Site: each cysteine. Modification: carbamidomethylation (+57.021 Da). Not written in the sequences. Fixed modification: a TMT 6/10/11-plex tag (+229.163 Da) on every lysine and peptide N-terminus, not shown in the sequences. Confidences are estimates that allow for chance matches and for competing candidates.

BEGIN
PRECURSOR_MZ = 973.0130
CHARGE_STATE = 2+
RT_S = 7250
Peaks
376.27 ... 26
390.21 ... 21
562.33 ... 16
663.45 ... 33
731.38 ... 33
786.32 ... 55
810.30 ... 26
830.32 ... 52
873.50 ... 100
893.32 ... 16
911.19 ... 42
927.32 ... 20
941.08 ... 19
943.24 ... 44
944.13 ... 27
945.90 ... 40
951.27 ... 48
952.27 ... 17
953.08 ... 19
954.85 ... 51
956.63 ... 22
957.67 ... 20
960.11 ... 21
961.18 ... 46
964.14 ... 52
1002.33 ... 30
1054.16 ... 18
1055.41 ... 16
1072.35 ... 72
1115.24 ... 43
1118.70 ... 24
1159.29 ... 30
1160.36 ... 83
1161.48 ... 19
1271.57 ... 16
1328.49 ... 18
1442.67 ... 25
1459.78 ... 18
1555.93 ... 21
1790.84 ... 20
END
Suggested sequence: CLNNVIESPGLNVMR
Confidence in the match: very strong, 99%
Molecular formula: C79[13C]4H142N23[15N]O25S2
Monoisotopic mass: 1944.0124 Da
Cleavages seen: 8 of 14
Organism: Homo sapiens
Fragment annotation:
786.32 → y7
873.50 → y8
1002.33 → y9
1115.24 → y10
1328.49 → y12
1442.67 → y13
1555.93 → y14
390.21 → b1
731.38 → b4
830.32 → b5
943.24 → b6
1072.35 → b7
1159.29 → b8
964.14 → precursor-H2O^2+
944.13 → b6 iso1

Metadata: The sample was sourced from Homo sapiens. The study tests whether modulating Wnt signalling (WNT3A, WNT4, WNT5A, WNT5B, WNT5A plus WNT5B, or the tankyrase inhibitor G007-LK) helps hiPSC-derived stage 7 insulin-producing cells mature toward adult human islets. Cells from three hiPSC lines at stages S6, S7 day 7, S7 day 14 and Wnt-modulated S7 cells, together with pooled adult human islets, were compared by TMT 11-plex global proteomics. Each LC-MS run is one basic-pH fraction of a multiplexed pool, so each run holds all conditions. Experimental condition: run type: fraction series; material: hiPSC-derived pancreatic endocrine cells and adult pancreatic islets (mixed in TMT pool); extract: basic pH reversed-phase peptide fraction. The proteins had been digested by trypsin. Fragmentation was carried out by CID, with Orbitrap Fusion as the instrument. MS2 resolution: low (0.5 m/z tolerance).